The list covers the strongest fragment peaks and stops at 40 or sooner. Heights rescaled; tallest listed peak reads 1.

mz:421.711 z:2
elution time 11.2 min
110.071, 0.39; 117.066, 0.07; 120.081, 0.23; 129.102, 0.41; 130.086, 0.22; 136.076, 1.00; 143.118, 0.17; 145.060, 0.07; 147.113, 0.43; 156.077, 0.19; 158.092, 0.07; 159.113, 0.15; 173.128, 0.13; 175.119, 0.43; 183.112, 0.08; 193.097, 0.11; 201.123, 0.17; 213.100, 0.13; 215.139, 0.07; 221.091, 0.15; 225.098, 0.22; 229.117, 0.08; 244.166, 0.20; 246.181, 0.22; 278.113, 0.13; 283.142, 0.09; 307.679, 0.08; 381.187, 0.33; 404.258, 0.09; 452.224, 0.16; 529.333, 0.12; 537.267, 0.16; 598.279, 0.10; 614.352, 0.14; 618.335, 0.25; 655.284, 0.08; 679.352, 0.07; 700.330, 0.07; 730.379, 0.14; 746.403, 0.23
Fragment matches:
156.077  y1 +H
213.100  y2 +G
381.187  y4 +PA
452.224  y5 +A
679.352  y8 +GGI
221.091  b2 +YG
278.113  b3 +G
193.097  a2
110.071  immonium H
136.076  immonium Y
Proposed peptide: YGGIAPAGH (99%)
Monoisotopic mass: 841.4083 Da | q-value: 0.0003 | Source protein: COP9 signalosome complex subunit 5a (CSN5A, Q8LAZ7) | Residues: 289-297 | Protein's organism: Arabidopsis thaliana | Observed mass: 841.407 Da | Order not shown by the fragments: P6-A7

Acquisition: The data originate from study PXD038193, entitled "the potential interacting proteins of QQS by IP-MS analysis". Sampled organism(s): Arabidopsis thaliana. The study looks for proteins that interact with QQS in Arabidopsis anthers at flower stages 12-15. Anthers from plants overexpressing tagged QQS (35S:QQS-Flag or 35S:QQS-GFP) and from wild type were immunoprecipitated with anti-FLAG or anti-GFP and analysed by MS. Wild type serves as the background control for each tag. Sample details: material: anthers; time: flower stage 12-15; genotype: wild type; extract: anti-FLAG immunoprecipitation. For digestion, trypsin was used. Fragmentation by HCD; spectra measured on LTQ.